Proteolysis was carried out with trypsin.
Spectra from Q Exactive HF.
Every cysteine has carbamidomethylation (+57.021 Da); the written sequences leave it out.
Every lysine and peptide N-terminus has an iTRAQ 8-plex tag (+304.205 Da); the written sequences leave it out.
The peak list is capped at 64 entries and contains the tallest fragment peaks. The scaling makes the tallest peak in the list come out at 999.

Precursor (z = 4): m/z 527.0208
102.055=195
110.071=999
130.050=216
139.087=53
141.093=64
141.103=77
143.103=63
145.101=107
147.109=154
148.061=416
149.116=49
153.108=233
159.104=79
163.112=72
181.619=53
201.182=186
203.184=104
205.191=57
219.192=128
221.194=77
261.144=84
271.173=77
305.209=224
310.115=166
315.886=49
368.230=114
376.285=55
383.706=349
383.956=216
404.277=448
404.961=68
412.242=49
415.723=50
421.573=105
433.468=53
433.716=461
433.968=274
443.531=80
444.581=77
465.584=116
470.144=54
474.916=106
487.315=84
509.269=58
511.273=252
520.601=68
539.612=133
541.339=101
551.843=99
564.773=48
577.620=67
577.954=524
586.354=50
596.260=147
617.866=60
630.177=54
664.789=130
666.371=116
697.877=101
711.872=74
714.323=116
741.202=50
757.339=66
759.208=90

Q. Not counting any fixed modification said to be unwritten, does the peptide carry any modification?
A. No, nothing to report.

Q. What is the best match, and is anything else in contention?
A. VHKECCHGDLLE [99%]

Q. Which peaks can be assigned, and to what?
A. imm. E 102.055, imm. H 110.071, y1-H2O 130.050, y1 148.061, y2 261.144, b2²⁺ 271.173, whole tag 305.209, int(HGD) 310.115, b4³⁺ 368.230, a1 376.285, b1 404.277, b5³⁺ 421.573, int(CHGD) 470.144, b6³⁺ 474.916, b3²⁺ 487.315, b7³⁺ 520.601, b8³⁺ 539.612, b2 541.339, b4²⁺ 551.843, b9³⁺ 577.954, b6²⁺ 711.872

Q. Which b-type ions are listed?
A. b1, b2, b3, b4, b5, b6, b7, b8 and b9.

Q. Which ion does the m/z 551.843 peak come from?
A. It is b4²⁺ at m/z 551.843: the first 4 residues (VHKE), charge 2+.

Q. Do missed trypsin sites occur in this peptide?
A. Yes: after K3 (1 in all).

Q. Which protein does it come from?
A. Albumin (ALB, P02769, Bos taurus), residues 264 to 275; the same sequence is also encoded elsewhere (other genes: 2).